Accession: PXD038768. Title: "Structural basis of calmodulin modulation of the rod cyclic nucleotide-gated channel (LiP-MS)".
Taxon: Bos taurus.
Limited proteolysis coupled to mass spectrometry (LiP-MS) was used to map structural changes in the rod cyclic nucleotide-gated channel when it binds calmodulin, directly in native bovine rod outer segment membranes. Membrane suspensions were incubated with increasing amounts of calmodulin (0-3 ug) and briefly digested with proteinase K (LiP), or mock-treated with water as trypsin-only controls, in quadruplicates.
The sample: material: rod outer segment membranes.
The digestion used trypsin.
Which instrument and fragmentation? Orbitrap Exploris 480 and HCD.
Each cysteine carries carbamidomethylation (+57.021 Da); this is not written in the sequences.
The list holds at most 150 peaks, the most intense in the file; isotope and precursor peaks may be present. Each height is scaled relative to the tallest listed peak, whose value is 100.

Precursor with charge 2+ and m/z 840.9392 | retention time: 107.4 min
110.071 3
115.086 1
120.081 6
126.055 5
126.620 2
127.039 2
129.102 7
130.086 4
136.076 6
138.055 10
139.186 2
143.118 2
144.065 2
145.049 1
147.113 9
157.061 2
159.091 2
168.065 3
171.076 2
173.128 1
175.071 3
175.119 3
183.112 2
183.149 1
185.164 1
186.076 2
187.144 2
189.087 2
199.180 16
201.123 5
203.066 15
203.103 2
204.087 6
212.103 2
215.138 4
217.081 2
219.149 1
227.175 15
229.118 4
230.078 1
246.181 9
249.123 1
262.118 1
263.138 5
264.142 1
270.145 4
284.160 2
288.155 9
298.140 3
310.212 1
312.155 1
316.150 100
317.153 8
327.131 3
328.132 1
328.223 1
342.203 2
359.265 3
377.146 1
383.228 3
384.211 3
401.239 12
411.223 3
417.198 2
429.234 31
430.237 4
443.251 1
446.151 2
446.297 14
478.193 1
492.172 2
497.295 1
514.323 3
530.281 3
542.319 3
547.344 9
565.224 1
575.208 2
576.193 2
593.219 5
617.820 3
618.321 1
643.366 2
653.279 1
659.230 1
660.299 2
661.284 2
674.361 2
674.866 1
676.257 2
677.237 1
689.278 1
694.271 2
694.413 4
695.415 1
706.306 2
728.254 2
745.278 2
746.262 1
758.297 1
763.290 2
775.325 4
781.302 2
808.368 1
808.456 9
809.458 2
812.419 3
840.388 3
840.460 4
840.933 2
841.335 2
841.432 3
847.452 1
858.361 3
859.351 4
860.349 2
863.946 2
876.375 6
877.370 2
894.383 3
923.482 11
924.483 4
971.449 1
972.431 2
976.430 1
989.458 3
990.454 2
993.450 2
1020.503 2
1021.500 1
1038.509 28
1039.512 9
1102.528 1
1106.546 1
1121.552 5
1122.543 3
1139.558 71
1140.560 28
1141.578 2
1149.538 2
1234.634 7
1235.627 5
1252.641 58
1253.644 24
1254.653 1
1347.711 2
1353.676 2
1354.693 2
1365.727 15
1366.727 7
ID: SDIILTDDNFTSIVK
Chance of being right: 99%
Mods: none
Calculated monoisotopic mass: 1679.8618 Da
Matched intensity: 77%
Precursor neutral mass: 1679.864 Da
Peak labels: imm(F) = 120.081, y1-H2O = 129.102, y1-NH3 = 130.086, y1 = 147.113, int(TS-H2O) = 171.076, int(SI-CO) = 173.128, a2 = 175.071, int(SI-H2O) = 183.112, int(LT-CO) = 187.144, int(TS) = 189.087, int(II-CO) = 199.180, int(SI) = 201.123, b2 = 203.066, int(LT) = 215.138, int(TD) = 217.081, int(II) = 227.175, int(DI) = 229.118, int(DN) = 230.078, y2 = 246.181, int(FT) = 249.123, int(NF) = 262.118, a3 = 288.155, b3-H2O = 298.140, int(ILT-H2O) = 310.212, b3 = 316.150, b3 13C = 317.153, int(ILT) = 328.223, int(DII) = 342.203, y3 = 359.265, int(DNF) = 377.146, a4 = 401.239, b4-H2O = 411.223, b4 = 429.234, b4 13C = 430.237, int(ILTD) = 443.251, int(TDDN) = 446.151, y4 = 446.297, int(DNFT) = 478.193, int(DDNF) = 492.172, a5 = 514.323, b5 = 542.319, y5 = 547.344, y11-H2O 2+ = 617.820, y11-H2O 2+ 13C = 618.321, b6 = 643.366, y12-H2O 2+ = 674.361, y12-H2O 2+ 13C = 674.866, y6 = 694.413, y6 13C = 695.415, y7 = 808.456, y7 13C = 809.458, precursor 2+ = 840.933, precursor 2+ 13C = 841.432, y8 = 923.482, y8 13C = 924.483, y9-H2O = 1020.503, y9-H2O 13C = 1021.500, y9 = 1038.509, y9 13C = 1039.512, y10-H2O = 1121.552, y10 = 1139.558, y10 13C = 1140.560, y11-H2O = 1234.634, y11-H2O 13C = 1235.627, y11 = 1252.641, y11 13C = 1253.644, y11 13C2 = 1254.653, y12-H2O = 1347.711, y12 = 1365.727, y12 13C = 1366.727